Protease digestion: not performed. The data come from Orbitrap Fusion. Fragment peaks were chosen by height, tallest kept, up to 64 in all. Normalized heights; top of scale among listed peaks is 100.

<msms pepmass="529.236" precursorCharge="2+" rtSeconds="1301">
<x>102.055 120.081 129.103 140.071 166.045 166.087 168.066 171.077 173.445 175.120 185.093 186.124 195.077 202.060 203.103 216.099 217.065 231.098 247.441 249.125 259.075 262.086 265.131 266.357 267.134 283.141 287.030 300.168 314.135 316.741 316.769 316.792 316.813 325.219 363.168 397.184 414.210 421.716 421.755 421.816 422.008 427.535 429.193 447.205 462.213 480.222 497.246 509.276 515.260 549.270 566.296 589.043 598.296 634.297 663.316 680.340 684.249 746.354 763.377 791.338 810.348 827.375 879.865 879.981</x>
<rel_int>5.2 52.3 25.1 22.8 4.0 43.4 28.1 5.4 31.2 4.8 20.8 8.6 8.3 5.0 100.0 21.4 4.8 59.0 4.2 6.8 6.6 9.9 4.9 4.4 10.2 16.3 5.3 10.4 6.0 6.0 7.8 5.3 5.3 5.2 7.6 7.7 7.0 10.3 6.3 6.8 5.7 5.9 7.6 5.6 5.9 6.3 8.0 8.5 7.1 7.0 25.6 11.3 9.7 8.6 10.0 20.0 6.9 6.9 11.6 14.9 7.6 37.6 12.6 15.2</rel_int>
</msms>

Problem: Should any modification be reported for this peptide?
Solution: Yes, it has oxidation on M3.

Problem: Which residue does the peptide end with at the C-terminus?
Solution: Phenylalanine (F).

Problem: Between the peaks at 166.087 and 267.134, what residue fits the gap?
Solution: The residue matching the gap of 101.047 is threonine (T), residue mass 101.048.

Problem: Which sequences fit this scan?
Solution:
1. TEM[Oxidation]NGKNTF	99%

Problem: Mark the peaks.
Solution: 102.055 -> imm. E; 120.081 -> imm. F; 166.087 -> y1; 186.124 -> internal GK; 203.103 -> a2; 216.099 -> internal NT; 231.098 -> b2; 249.125 -> y2-H2O; 262.086 -> internal M[Oxidation]N; 267.134 -> y2; 300.168 -> internal NGK; 314.135 -> b3-CH4SO; 363.168 -> y3-H2O; 414.210 -> internal NGKN; 447.205 -> internal M[Oxidation]NGK; 509.276 -> y4; 549.270 -> y5-NH3; 566.296 -> y5; 663.316 -> y6-NH3; 680.340 -> y6; 763.377 -> y7-CH4SO; 791.338 -> b7; 810.348 -> y7-NH3; 827.375 -> y7

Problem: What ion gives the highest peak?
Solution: The peak at m/z 203.103 belongs to a2, i.e. the first 2 residues (TE), charge 1+, minus CO.